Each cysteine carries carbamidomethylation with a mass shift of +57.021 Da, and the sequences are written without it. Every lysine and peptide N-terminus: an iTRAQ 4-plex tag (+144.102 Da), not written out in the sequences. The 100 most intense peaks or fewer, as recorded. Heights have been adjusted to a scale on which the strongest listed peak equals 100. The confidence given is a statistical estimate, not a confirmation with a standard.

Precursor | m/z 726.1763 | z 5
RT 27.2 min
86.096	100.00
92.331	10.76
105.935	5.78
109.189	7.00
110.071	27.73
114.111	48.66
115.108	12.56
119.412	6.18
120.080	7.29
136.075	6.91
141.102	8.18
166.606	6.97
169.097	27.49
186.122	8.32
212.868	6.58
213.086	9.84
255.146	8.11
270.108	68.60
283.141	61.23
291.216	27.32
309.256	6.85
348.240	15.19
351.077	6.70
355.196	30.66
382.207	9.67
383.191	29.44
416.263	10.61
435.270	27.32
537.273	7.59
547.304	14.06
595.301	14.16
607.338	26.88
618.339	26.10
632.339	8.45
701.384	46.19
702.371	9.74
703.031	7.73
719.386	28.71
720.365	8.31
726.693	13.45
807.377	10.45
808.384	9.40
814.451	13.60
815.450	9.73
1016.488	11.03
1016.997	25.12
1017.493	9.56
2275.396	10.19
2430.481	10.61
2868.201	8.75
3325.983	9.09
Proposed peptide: GTLMATLPANVPGDIPAIGFISHVDTSPDCSGK (very likely)
PTMs: only the fixed ones
Calculated monoisotopic mass: 3625.8364 Da
Precursor error: +2.4 ppm
Explained intensity: 75%
Neutral mass: 3625.845 Da
Stretches of unproven order: G1-L3, L7-I15, P16-S27, P28-D29
Peaks accounted for: {"291.216": "y1+", "348.240": "y2+", "435.270": "y3+", "595.301": "y4+", "807.377": "y6+", "1016.488": "y18++", "416.263": "b3+", "547.304": "b4+", "618.339": "b5+", "719.386": "b6+", "701.384": "b6-H2O+", "814.451": "b7-H2O+", "141.102": "int. PA-CO", "169.097": "int. PA", "213.086": "int. PD", "270.108": "int. PGD", "283.141": "int. PAN", "382.207": "int. PANV", "383.191": "int. PGDI", "86.096": "Imm-L/I", "110.071": "Imm-H", "120.080": "Imm-F", "114.111": "reporter", "115.108": "reporter", "808.384": "y6+ isotope", "815.450": "b7-H2O+ isotope", "1016.997": "y18++ isotope", "1017.493": "y18++ 2nd isotope"}

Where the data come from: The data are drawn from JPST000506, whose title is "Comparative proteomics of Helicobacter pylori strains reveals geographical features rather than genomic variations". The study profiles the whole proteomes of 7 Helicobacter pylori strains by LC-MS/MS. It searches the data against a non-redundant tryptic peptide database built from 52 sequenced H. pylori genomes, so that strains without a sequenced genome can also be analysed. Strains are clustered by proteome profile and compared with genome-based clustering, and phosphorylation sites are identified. Protein cleavage by trypsin.